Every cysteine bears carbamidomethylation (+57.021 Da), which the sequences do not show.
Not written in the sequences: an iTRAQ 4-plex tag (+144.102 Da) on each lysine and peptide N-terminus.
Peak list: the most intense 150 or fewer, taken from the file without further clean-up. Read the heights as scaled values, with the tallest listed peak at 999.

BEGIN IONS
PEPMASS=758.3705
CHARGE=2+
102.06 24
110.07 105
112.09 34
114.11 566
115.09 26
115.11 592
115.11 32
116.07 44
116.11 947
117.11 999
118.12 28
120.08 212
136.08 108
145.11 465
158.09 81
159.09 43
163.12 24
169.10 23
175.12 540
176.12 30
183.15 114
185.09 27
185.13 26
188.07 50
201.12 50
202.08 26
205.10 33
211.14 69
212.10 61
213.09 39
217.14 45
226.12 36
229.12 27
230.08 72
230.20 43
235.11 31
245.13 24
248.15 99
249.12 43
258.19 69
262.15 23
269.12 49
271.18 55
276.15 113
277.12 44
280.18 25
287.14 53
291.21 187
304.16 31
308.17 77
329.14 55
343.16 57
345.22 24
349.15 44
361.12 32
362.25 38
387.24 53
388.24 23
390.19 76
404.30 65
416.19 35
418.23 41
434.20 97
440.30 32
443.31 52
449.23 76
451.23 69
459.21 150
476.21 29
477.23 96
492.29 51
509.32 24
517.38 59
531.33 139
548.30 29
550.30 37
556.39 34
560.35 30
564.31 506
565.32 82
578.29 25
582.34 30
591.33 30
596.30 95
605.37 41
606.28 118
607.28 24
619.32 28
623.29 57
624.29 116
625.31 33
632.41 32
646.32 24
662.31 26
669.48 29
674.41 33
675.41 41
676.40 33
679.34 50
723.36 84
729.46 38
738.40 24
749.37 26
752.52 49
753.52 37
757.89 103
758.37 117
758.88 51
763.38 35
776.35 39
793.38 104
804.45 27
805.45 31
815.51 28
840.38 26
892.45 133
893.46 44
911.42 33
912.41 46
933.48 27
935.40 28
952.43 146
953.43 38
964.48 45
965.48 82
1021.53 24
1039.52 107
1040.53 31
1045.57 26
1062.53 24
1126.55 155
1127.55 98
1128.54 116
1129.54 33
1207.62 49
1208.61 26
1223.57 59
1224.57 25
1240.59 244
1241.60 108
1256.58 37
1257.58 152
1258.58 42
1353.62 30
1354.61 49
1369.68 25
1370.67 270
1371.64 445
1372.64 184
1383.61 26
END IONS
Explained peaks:
175.12	y1
304.16	y2
451.23	y3
564.31	y4
679.34	y5
793.38	y6
892.45	y7
1039.52	y8
1126.55	y9
1240.59	y10
276.15	b1
390.19	b2
477.23	b3
624.29	b4
723.36	b5
952.43	b7
158.09	y1-NH3
287.14	y2-NH3
434.20	y3-NH3
662.31	y5-NH3
776.35	y6-NH3
1223.57	y10-NH3
459.21	b3-H2O
606.28	b4-H2O
935.40	b7-NH3
248.15	a1
449.23	a3
596.30	a4
749.37	precursor-H2O 2+
758.37	precursor 2+
201.12	internal-DI-CO
202.08	internal-NS
229.12	internal-DI
230.08	internal-ND
235.11	internal-SF
249.12	internal-FE-CO
277.12	internal-FE
329.14	internal-VND
343.16	internal-NDI
349.15	internal-NSF
476.21	internal-FVND
102.06	imm E
112.09	imm R-NH3
120.08	imm F
145.11	whole tag
114.11	reporter
115.11	reporter
115.11	reporter
116.11	reporter
117.11	reporter
118.12	reporter 13C
176.12	y1 13C
565.32	y4 13C
607.28	b4-H2O 13C
758.88	precursor 2+ 13C
893.46	y7 13C
953.43	b7 13C
1040.53	y8 13C
1127.55	y9 13C
1224.57	y10-NH3 13C
1241.60	y10 13C
Call: MNSFVNDIFER
Reliability: confident, 99%
Alternatives: none close
Chemical formula: C64[13C]3H102N17[15N]O20S; Mass error: -3.0 ppm; Matched intensity: 64%; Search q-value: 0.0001; Measured neutral mass: 1514.726 Da; Order not fixed by the main ion series: none

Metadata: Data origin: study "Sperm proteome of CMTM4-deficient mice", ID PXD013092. Source species: Mus musculus. Experimental condition: material: sperm; itraq mix: Cmtm4 knockout and wild type. The digesting enzyme was trypsin. Spectra were acquired on Q Exactive.